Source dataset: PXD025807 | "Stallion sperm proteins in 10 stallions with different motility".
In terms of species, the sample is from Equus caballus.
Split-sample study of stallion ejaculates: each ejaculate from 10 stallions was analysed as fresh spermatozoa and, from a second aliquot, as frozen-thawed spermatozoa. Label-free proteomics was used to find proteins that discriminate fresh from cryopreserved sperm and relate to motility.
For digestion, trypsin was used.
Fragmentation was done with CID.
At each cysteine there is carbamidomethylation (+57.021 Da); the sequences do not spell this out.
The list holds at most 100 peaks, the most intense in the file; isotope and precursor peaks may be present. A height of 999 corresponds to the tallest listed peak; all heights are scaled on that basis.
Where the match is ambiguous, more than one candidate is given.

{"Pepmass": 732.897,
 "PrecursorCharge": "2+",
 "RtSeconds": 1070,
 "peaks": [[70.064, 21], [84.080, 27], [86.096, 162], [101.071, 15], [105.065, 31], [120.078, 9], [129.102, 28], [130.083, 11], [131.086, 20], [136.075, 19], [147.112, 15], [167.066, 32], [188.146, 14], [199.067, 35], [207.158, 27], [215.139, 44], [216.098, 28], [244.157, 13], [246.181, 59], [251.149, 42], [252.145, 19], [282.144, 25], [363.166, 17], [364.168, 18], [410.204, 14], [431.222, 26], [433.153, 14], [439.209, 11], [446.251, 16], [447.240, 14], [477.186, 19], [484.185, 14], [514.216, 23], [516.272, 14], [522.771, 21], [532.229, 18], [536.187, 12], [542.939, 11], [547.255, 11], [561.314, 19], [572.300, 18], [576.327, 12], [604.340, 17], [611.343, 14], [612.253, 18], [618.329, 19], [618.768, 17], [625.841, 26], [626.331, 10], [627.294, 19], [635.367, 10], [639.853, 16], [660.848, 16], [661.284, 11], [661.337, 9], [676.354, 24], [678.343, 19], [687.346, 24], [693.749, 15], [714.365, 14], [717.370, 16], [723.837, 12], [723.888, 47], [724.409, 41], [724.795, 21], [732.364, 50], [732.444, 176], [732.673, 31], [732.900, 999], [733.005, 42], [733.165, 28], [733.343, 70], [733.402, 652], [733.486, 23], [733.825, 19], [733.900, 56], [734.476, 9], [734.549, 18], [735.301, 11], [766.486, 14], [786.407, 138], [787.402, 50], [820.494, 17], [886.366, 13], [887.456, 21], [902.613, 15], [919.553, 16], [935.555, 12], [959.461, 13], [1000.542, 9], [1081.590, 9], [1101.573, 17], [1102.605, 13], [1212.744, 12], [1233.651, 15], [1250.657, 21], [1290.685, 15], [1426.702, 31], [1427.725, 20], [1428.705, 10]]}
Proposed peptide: ITESDVKGELFVK
Conf.: confident
Chemical formula: C66H109N15O22 | Monoisotopic mass: 1463.7872 Da | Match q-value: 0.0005 | Taxon: Equus caballus | Neutral mass: 1463.779 Da
Assignments: 732.900 is parent²⁺, 86.096 is Imm-L/I, 246.181 is y2, 723.888 is parent-H2O²⁺, 215.139 is b2, 129.102 is y1-H2O, 84.080 is Imm-K-NH3, 625.841 is y11²⁺, 431.222 is b4, 676.354 is y12²⁺, 1250.657 is y11, 561.314 is y10²⁺, 627.294 is b6-H2O, 820.494 is y7, 919.553 is y8, 1233.651 is y11-NH3, 147.112 is y1, 433.153 is int(TESD), 959.461 is b9, 635.367 is y5, 120.078 is Imm-F